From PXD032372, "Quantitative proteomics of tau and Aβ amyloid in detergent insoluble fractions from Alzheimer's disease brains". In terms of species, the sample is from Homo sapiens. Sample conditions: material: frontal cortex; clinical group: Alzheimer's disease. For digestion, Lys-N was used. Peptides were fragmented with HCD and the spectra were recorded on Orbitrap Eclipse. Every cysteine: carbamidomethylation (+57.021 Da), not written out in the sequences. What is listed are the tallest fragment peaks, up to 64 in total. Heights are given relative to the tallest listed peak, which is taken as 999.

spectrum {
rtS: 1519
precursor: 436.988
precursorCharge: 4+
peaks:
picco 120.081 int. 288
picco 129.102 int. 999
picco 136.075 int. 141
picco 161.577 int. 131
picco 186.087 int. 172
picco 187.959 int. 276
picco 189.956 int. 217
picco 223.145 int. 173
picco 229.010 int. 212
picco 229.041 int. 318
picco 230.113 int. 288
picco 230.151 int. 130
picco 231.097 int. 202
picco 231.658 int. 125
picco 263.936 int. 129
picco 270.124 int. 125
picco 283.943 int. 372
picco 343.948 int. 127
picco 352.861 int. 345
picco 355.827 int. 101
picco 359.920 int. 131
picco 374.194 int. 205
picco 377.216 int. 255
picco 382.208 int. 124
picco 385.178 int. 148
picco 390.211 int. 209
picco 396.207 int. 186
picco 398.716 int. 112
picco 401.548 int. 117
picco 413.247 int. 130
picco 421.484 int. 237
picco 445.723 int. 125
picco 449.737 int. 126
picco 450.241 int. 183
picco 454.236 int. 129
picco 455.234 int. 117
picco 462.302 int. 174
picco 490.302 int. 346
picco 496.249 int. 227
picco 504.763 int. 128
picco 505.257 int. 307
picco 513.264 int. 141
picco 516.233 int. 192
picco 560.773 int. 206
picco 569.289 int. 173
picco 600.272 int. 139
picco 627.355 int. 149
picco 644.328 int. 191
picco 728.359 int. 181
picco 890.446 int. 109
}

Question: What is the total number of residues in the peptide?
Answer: The peptide has 15 residues.

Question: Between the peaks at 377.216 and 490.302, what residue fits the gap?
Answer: For a gap of 113.086, the match is leucine or isoleucine (L/I), with residue mass 113.084.

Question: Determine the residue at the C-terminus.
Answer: T, threonine.

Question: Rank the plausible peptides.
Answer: KTFITQQGIKSQHQT [0.99]

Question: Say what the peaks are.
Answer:
| m/z | ion |
|---|---|
| 120.08 | immonium F |
| 230.11 | y2-H2O |
| 230.15 | b2 |
| 231.10 | y2-NH3 |
| 377.22 | b3 |
| 385.18 | y3 |
| 449.74 | y8++ |
| 462.30 | a4 |
| 490.30 | b4 |
| 504.76 | y9-H2O++ |
| 505.26 | y9-NH3++ |
| 569.29 | y10-NH3++ |
| 600.27 | y5 |
| 728.36 | y6 |

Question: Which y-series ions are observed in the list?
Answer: y3, y5, y6 and y8.

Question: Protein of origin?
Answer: AP-2 complex subunit mu (AP2M1, Q96CW1), residues 130 to 144.

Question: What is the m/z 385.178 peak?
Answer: m/z: 385.178 | Ion: y3 | Description: the last 3 residues (HQT), charge 1+